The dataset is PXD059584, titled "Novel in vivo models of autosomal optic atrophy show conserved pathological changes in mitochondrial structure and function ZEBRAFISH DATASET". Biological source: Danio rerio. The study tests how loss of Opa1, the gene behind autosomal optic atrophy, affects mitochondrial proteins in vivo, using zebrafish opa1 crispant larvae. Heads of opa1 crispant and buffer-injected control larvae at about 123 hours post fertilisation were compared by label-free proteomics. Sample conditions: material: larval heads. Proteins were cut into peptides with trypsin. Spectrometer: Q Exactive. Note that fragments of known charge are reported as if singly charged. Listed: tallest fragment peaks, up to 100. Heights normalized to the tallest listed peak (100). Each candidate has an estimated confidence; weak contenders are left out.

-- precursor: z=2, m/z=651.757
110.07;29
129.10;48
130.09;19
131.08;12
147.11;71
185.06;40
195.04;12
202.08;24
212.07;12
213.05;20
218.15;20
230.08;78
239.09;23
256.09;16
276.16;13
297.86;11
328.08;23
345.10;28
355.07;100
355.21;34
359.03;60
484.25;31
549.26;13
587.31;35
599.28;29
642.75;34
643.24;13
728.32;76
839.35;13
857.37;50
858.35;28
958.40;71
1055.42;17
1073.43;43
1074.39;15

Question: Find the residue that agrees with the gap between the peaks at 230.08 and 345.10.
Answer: Observed difference: 115.02. Matching residue: aspartate (D). Residue mass: 115.03.

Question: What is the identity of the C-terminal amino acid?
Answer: That is lysine (K).

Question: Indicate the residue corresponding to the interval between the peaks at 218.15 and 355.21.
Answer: The gap is 137.06, which matches histidine (H), residue mass 137.06.

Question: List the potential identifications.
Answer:
1) DNDTEEDEHAK, 0.99

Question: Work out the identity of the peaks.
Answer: 147.11: y1, 218.15: y2, 355.21: y3, 484.25: y4, 599.28: y5, 728.32: y6, 857.37: y7, 958.40: y8, 1073.43: y9, 230.08: b2, 345.10: b3, 129.10: y1-H2O, 130.09: y1-NH3, 839.35: y7-H2O, 1055.42: y9-H2O, 212.07: b2-H2O, 213.05: b2-NH3, 328.08: b3-NH3, 202.08: a2, 642.75: parent-H2O^2+, 643.24: parent-NH3^2+, 110.07: immonium H

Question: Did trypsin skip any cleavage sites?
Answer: It has none.

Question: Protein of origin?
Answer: Thioredoxin domain-containing protein 5 (txndc5, F1R184), residues 21 to 31.